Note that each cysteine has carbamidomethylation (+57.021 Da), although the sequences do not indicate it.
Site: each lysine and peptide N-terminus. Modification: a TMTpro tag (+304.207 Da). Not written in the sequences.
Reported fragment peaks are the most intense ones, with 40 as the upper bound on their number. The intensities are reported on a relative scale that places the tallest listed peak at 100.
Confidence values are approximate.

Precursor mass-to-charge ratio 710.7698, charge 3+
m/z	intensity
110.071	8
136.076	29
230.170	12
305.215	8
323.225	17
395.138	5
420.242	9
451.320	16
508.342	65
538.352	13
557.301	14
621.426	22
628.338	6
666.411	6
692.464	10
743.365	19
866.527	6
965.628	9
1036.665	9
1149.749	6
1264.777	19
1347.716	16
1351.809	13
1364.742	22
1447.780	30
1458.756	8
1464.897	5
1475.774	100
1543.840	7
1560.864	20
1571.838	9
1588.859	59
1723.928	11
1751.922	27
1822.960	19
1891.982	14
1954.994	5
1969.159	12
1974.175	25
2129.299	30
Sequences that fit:
* KVEALDSLQSK [90%]
Mods: only the fixed ones | Molecular formula: C76[13C]21H167N17[15N]6O28 | Share of listed intensity explained: 15% | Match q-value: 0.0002 | Precursor neutral mass: 2129.288 Da | Order taken from the database: K1-E3
Peak assignments: b6 1264.78, y1 451.32, b7 1351.81, y2 538.35, b3 965.63, b4 1036.67, intact tag 305.22, y3 666.41, b5 1149.75, y5 866.53, b8 1464.90

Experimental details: The biological material was derived from Rattus norvegicus. Experimental condition: material: hippocampus; time: young adult (8 weeks old at start); tmt mix: ethanol gavage and water gavage rats; fraction: 9. Enzyme: trypsin. Mass spectrometer used: Q Exactive HF.